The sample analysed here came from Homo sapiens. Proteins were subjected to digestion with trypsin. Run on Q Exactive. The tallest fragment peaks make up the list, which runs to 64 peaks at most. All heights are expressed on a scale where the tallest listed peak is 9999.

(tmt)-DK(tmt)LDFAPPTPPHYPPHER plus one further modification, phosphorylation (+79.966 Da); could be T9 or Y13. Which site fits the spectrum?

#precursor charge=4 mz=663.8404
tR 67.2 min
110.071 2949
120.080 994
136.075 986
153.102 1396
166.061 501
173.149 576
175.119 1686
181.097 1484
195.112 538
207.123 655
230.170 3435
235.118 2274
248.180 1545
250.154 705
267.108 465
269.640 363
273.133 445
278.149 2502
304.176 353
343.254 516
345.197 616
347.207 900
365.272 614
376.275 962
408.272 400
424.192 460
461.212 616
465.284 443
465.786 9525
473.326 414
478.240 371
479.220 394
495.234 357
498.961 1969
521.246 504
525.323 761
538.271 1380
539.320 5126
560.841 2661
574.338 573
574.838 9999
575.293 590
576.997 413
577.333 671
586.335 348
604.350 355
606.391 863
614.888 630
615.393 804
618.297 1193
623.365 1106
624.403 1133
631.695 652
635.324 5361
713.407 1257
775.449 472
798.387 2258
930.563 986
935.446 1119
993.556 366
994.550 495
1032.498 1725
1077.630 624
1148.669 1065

Site assignment: T9 ((tmt)-DK(tmt)LDFAPPT(ph)PPHYPPHER). y6 at 798.387, y7 at 935.446 and y8 at 1032.498 can be explained by T9 but not by Y13.

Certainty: near certain, 99%
Peak identities: {"175.119": "y1 +R", "538.271": "y4 +PHE", "269.640": "y4^2", "635.324": "y5 +P", "798.387": "y6 +Y", "935.446": "y7 +H", "1032.498": "y8 +P", "345.197": "b1 +(tmt)-D", "408.272": "b3^2 +K(tmt)L", "930.563": "b4 +D", "465.786": "b4^2", "1077.630": "b5 +F", "539.320": "b5^2", "1148.669": "b6 +A", "574.838": "b6^2", "623.365": "b7^2 +P", "424.192": "y3-NH3", "521.246": "y4-NH3", "618.297": "y5-NH3", "713.407": "b9-H3PO4^2", "195.112": "int. PP", "207.123": "int. PH-CO", "235.118": "int. PH", "267.108": "int. HE", "461.212": "int. PPHE", "495.234": "int. PPHY", "110.071": "imm(H)", "120.080": "imm(F)", "136.075": "imm(Y)", "230.170": "cleaved tag"}